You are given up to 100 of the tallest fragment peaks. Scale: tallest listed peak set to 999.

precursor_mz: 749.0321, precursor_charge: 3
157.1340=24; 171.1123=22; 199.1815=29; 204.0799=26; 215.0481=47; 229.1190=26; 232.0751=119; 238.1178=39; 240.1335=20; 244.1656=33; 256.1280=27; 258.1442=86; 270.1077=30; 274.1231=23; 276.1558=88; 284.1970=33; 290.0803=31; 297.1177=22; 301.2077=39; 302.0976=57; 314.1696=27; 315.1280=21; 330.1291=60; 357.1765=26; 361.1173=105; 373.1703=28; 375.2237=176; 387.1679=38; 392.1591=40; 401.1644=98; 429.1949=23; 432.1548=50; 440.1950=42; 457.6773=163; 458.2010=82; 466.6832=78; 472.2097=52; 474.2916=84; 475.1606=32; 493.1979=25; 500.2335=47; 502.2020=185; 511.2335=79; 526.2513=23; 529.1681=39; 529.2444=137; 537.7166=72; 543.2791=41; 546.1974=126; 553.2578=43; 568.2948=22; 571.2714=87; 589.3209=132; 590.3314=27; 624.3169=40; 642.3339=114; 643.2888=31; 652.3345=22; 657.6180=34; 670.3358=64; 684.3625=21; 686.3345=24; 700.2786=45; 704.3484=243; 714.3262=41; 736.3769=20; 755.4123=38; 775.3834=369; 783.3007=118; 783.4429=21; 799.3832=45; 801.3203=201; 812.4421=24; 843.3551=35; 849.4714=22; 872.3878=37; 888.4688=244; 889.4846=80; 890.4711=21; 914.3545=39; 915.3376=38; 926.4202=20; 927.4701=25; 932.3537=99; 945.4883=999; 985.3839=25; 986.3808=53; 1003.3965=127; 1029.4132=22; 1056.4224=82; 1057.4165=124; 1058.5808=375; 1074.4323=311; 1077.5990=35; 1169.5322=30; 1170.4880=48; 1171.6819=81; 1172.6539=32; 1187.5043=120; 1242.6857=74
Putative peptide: AC(+57.02)EANPGTMAAIIGLADDVVEK (99%)
Monoisotopic mass: 2244.0766 Da; Error: -1.0 ppm; Intensity explained: 67%; Backbone bonds with an ion: 18 of 21; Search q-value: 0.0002; Protein: Malonyl CoA-acyl carrier protein transacylase (fabD, D8DYP4); Protein positions: 120-141; Protein's organism: Segatella baroniae; Residues the ladder does not order: A1-C2, P6-G7, E21-K22
Marked peaks: {"276.1558": "y2+", "375.2237": "y3+", "474.2916": "y4+", "589.3209": "y5+", "704.3484": "y6+", "775.3834": "y7+", "888.4688": "y8+", "945.4883": "y9+", "1058.5808": "y10+", "1242.6857": "y12+", "232.0751": "b2+", "361.1173": "b3+", "432.1548": "b4+", "546.1974": "b5+", "700.2786": "b7+", "801.3203": "b8+", "932.3537": "b9+", "1003.3965": "b10+", "1074.4323": "b11+", "258.1442": "y2-H2O+", "686.3345": "y6-H2O+", "927.4701": "y9-H2O+", "529.1681": "b5-NH3+", "914.3545": "b9-H2O+", "915.3376": "b9-NH3+", "985.3839": "b10-H2O+", "1056.4224": "b11-H2O+", "1057.4165": "b11-NH3+", "1170.4880": "b12-NH3+", "204.0799": "a2+", "171.1123": "int(IG)", "229.1190": "int(VE)", "238.1178": "int(PGT-H2O)", "256.1280": "int(PGT)", "274.1231": "int(MAA)", "284.1970": "int(IIG)", "290.0803": "int(C(+57.02)E)", "297.1177": "int(EAN-H2O)", "302.0976": "int(ADD)", "314.1696": "int(DVV)", "315.1280": "int(EAN)", "330.1291": "int(DDV)", "357.1765": "int(GLAD)", "387.1679": "int(PGTM)", "401.1644": "int(ADDV)", "429.1949": "int(DDVV)", "475.1606": "int(C(+57.02)EAN)", "529.2444": "int(PGTMAA)"}

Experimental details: The biological material was derived from Segatella baroniae B14. The sample: strain: B14; material: cells; medium: M2-B. Protease for the digest: trypsin. Acquisition: HCD on Q Exactive HF.